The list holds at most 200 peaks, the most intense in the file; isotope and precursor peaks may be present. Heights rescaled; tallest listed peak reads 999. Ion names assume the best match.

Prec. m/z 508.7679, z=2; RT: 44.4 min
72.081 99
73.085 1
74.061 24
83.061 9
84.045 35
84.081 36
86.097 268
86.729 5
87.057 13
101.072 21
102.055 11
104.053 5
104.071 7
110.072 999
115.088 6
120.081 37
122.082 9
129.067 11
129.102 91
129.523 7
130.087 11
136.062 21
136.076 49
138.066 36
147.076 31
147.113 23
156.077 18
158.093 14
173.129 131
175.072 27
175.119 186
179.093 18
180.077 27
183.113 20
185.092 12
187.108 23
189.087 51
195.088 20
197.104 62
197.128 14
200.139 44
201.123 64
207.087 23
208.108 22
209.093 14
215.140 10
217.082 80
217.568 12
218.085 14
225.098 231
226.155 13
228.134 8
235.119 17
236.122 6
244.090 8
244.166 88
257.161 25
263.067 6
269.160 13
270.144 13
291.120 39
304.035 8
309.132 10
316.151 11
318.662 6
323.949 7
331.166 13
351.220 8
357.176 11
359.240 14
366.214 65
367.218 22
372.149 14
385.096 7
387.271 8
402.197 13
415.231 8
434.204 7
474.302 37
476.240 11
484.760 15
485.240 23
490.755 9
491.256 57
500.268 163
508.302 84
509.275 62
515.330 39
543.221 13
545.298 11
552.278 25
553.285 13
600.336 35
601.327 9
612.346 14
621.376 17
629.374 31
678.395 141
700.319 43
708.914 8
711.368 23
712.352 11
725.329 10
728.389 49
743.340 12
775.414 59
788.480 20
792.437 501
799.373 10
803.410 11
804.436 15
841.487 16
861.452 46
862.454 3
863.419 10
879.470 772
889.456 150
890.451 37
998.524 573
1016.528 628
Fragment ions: 175.119 -> y(1) | 387.271 -> y(3) | 474.302 -> y(4) | 621.376 -> y(5) | 678.395 -> y(6) | 792.437 -> y(7) | 879.470 -> y(8) | 225.098 -> b(2) | 158.093 -> y(1)-NH3 | 257.161 -> y(2)-NH3 | 775.414 -> y(7)-NH3 | 861.452 -> y(8)-H2O | 207.087 -> b(2)-H2O | 197.104 -> a(2) | 1016.528 -> parent | 173.129 -> internal SL-CO | 183.113 -> internal SL-H2O | 201.123 -> internal SL | 72.081 -> imm. V | 86.097 -> imm. L/I | 87.057 -> imm. N | 110.072 -> imm. H | 120.081 -> imm. F | 73.085 -> imm. V M+1 | 862.454 -> y(8)-H2O M+1
Call: HSNGFSLVR
ID confidence: 0.99
Other possibilities: n/a
Mods: none; Monoisotopic mass: 1015.5199 Da; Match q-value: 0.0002; Measured neutral mass: 1015.521 Da

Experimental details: Species sampled: Homo sapiens. Sample details: extract: MHC class I immunoprecipitated peptides. Measurement was carried out with no protease digestion. Measurements were performed with orbitrap as the instrument.